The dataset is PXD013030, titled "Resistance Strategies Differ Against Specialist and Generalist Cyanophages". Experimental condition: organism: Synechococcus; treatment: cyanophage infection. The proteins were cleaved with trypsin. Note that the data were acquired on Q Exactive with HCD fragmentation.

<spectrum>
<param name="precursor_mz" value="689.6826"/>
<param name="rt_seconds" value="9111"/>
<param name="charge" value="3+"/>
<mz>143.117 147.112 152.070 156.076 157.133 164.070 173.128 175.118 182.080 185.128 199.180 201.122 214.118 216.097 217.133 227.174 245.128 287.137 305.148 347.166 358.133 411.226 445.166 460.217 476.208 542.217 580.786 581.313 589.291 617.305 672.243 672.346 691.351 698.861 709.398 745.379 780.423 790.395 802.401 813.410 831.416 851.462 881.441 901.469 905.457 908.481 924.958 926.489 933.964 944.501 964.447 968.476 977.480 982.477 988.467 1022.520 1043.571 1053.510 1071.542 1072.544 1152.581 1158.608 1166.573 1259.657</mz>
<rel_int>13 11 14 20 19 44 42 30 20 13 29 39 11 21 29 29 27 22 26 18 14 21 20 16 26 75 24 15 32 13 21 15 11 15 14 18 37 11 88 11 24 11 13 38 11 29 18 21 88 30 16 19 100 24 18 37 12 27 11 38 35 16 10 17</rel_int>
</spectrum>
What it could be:
1. LSGGDQLHTGTVVGK[+27.9949]LEGDR 0.90
Mods: formylation on K15
Molecular formula: C86H143N27O32
Calculated mass: 2066.0392 Da
Backbone bonds with an ion: 13 of 19
Residues the ladder does not order: G4-L7, G10-V12, G18-D19
Interpreted peaks: 175.118 = y(1); 347.166 = y(3); 476.208 = y(4); 589.291 = y(5); 745.379 = y(6); 802.401 = y(7); 901.469 = y(8); 1158.608 = y(11); 1259.657 = y(12); 698.861 = y(13) 2+; 905.457 = y(17) 2+; 933.964 = y(18) 2+; 977.480 = y(19) 2+; 201.122 = b(2); 1166.573 = b(12); 924.958 = y(18)-H2O 2+; 968.476 = y(19)-H2O 2+; 173.128 = a(2); 358.133 = int(GGDQ)